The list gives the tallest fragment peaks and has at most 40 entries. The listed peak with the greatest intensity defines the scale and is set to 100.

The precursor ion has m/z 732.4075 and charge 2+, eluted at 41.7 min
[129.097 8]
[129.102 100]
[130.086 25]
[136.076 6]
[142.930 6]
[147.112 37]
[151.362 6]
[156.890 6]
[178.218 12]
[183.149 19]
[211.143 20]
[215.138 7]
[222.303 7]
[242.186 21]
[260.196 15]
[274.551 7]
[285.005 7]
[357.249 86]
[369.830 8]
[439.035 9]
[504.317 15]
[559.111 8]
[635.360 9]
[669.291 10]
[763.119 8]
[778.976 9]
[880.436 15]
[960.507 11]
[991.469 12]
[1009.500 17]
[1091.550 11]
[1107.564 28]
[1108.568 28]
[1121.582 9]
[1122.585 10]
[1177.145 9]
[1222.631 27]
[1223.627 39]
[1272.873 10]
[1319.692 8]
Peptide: KLTLQNMMFPLK 0.99
Mods: none; Calculated monoisotopic mass: 1462.8040 Da; Precursor mass error: -2.4 ppm; Cleavages seen: 8 of 11; Source protein: UDP-N-acetylglucosamine--N-acetylmuramyl-(pentapeptide) pyrophosphoryl-undecaprenol N-acetylglucosamine transferase (murG, A5FIY3); Organism: Flavobacterium johnsoniae
Labelled peaks: y1 147.112, y2 260.196, y3 357.249, y4 504.317, y5 635.360, y7 880.436, y9 1121.582, y10 1222.631, b2 242.186, b8 960.507, b9 1107.564, y1-18 129.102, y1-17 130.086, y8-17 991.469, internal PL-28 183.149, internal PL 211.143, internal LT 215.138, b9 M+1 1108.568, y9 M+1 1122.585, y10 M+1 1223.627

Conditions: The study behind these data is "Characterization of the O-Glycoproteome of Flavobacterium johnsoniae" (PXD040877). Sample species: Flavobacterium johnsoniae UW101. Experimental condition: strain: UW101; extract: SDS-PAGE gel bands, trypsin digest. The enzyme used for digestion was trypsin. The instrument used was Orbitrap Fusion Lumos.